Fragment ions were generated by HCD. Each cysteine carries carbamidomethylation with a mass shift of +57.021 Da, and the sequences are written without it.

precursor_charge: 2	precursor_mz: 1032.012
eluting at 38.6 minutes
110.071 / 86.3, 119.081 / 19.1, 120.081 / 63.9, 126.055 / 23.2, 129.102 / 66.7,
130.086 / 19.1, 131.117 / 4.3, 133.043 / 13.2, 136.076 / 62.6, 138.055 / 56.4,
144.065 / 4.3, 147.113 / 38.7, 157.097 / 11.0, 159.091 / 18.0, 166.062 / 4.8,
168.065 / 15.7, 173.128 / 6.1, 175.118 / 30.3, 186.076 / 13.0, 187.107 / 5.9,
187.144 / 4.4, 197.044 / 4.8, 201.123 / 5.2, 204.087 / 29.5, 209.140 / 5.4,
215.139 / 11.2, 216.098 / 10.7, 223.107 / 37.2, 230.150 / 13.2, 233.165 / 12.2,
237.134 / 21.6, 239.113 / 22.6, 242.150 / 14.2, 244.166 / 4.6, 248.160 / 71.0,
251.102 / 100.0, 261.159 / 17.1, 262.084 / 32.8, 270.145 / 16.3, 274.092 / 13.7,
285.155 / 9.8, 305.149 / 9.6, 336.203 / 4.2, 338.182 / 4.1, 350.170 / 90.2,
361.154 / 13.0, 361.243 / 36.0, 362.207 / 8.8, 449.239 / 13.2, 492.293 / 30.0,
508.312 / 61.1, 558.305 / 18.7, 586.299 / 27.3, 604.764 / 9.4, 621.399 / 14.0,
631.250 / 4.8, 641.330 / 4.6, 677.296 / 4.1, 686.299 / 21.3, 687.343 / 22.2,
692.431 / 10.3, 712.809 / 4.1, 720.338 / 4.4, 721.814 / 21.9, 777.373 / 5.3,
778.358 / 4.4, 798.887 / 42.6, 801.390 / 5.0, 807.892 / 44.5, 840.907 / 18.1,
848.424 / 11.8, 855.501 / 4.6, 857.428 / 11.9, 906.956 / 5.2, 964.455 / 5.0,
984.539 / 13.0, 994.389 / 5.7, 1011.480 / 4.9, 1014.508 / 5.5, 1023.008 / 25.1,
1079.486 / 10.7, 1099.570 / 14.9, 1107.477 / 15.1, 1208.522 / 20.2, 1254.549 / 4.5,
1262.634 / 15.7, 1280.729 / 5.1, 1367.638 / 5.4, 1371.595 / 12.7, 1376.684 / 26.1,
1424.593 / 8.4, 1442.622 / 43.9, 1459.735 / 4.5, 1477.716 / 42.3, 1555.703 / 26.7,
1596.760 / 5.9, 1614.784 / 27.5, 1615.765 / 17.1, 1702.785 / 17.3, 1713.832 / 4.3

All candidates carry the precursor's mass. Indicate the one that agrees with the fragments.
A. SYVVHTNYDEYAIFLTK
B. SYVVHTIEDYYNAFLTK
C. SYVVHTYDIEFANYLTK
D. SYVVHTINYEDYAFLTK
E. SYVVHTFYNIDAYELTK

A
For the b and y ions, the match counts are 34 for A, 19 for B, 16 for C, 19 for D and 16 for E.

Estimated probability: 0.99
Fragment annotation: 110.071 [immonium H], 120.081 [immonium F], 129.102 [y1-H2O], 130.086 [y1-NH3], 136.076 [immonium Y], 147.113 [y1], 187.144 [int(LT-CO)], 209.140 [int(VH-CO)], 215.139 [int(LT)], 216.098 [int(TN)], 223.107 [a2], 230.150 [y2-H2O], 233.165 [int(IF-CO)], 237.134 [int(VH)], 239.113 [int(HT)], 248.160 [y2], 251.102 [b2], 261.159 [int(IF)], 336.203 [int(VVH)], 338.182 [int(VHT)], 350.170 [b3], 361.243 [y3], 362.207 [int(YVV)], 449.239 [b4], 508.312 [y4], 558.305 [a5], 586.299 [b5], 604.764 [b10^2], 621.399 [y5], 677.296 [b11-H2O^2], 686.299 [b11^2], 687.343 [b6], 692.431 [y6], 712.809 [b12-H2O^2], 721.814 [b12^2], 778.358 [b13^2], 798.887 [y13-H2O^2], 801.390 [b7], 807.892 [y13^2], 848.424 [y14-H2O^2], 855.501 [y7], 857.428 [y14^2], 906.956 [y15^2], 964.455 [b8], 984.539 [y8], 1023.008 [parent-H2O^2], 1079.486 [b9], 1099.570 [y9], 1208.522 [b10], 1262.634 [y10], 1371.595 [b11], 1376.684 [y11], 1424.593 [b12-H2O], 1442.622 [b12], 1477.716 [y12], 1555.703 [b13], 1596.760 [y13-H2O], 1614.784 [y13], 1702.785 [b14], 1713.832 [y14]